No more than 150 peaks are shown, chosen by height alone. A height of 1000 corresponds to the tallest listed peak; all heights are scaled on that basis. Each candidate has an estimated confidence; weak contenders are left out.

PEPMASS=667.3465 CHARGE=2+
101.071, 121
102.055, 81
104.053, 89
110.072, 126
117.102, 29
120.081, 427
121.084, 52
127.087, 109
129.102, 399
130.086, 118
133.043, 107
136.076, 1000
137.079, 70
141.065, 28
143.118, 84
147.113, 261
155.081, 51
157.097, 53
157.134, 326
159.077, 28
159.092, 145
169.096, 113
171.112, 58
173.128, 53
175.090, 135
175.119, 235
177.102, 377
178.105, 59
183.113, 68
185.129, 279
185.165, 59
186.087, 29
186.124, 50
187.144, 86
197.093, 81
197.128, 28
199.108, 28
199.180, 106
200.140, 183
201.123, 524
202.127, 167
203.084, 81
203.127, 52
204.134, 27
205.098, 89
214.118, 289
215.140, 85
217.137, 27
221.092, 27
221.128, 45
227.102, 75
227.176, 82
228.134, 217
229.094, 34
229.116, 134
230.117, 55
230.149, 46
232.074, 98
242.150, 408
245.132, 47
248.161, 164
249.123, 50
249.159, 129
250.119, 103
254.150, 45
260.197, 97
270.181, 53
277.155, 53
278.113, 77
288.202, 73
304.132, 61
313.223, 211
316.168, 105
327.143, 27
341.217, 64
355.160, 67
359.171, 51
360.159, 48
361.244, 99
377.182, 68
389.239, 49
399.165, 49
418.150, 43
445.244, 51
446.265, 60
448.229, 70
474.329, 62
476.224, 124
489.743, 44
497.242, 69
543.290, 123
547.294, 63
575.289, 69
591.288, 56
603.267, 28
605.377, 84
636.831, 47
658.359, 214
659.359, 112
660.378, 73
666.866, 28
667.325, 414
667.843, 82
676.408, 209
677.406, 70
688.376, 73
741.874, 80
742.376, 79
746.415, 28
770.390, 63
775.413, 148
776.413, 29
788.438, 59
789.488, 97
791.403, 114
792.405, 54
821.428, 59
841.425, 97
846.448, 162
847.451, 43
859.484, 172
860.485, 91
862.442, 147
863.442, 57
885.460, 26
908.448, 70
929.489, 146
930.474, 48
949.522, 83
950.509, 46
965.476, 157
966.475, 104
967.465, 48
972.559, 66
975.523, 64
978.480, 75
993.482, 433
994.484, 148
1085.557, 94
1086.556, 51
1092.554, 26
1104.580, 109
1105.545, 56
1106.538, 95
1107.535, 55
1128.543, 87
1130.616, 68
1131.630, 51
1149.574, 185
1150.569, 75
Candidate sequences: {"ALGVM(ox)ASLVWDR": 0.90}
PTMs: oxidation on M5
Calculated monoisotopic mass: 1332.6860 Da
Error: -5.7 ppm
Intensity explained: 22%
Cleavages seen: 9 of 11
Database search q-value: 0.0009
Taxon: Psylliodes chrysocephalus
Measured neutral mass: 1332.678 Da
Residues the ladder does not order: A1-L2, W10-D11
Marked peaks: 104.053 = imm. M | 157.134 = a2 | 159.092 = imm. W | 175.119 = y1 | 185.129 = b2 | 242.150 = b3 | 270.181 = int LGV | 304.132 = int GVM(ox) | 313.223 = a4 | 341.217 = b4 | 476.224 = y3 | 497.242 = y8^2+ | 575.289 = y4 | 688.376 = y5 | 775.413 = y6 | 776.413 = y6 iso1 | 846.448 = y7 | 847.451 = y7 iso1 | 929.489 = y8-CH4SO | 993.482 = y8 | 994.484 = y8 iso1 | 1092.554 = y9 | 1149.574 = y10 | 1150.569 = y10 iso1

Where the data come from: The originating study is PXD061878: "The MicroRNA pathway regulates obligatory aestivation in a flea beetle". Species of origin: Psylliodes chrysocephalus. Proteins were subjected to digestion with trypsin. Spectra from Q Exactive, fragmentation method HCD.